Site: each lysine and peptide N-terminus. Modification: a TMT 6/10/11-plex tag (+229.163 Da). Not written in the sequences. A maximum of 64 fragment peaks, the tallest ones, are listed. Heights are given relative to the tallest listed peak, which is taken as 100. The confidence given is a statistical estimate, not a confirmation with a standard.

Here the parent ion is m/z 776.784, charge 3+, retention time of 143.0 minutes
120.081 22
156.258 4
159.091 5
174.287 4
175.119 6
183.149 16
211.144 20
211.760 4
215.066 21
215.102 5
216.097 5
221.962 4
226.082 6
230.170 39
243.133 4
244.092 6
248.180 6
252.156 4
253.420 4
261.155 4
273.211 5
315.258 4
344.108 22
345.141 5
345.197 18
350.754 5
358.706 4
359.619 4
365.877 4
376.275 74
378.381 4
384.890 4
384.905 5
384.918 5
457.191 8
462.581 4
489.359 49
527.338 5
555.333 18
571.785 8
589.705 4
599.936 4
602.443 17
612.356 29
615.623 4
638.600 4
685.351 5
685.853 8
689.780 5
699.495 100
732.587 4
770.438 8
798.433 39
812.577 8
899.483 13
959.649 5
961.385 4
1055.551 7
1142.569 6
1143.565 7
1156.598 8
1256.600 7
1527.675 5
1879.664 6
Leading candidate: DPIGWTNENLFLPLIK
Confidence: 0.99
Theoretical neutral mass: 2327.3295 Da
Intensity explained: 70%
Bonds covered: 13 of 15
From protein: Ryanodine receptor (RyR, Q24498)
Location: 1929-1944
Precursor neutral mass: 2327.330 Da
Order not fixed by the main ion series: P2-I3, N7-E8
Annotated peaks: 699.495: y4, 376.275: y1, 489.359: y2, 798.433: b5, 230.170: whole tag, 612.356: b4, 120.081: imm(F), 211.144: int. PI, 345.197: b1, 555.333: b3, 602.443: y3, 183.149: int. PI-CO, 899.483: b6, 812.577: y5, 770.438: a5, 1143.565: b8 13C, 1256.600: b9, 244.092: int. NE, 1142.569: b8, 226.082: int. NE-H2O, 159.091: imm(W), 959.649: y6, 216.097: int. TN, 527.338: a3, 345.141: int. TNE

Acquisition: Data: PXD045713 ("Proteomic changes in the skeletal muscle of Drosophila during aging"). Sample from Drosophila melanogaster. Recorded for this sample: run type: fraction series; strain: w1118; material: thorax (skeletal muscle), male; mixed conditions: age 1 week and 8 weeks; fraction: 10. The protease here was trypsin. Instrument = Orbitrap Fusion; fragmentation = HCD.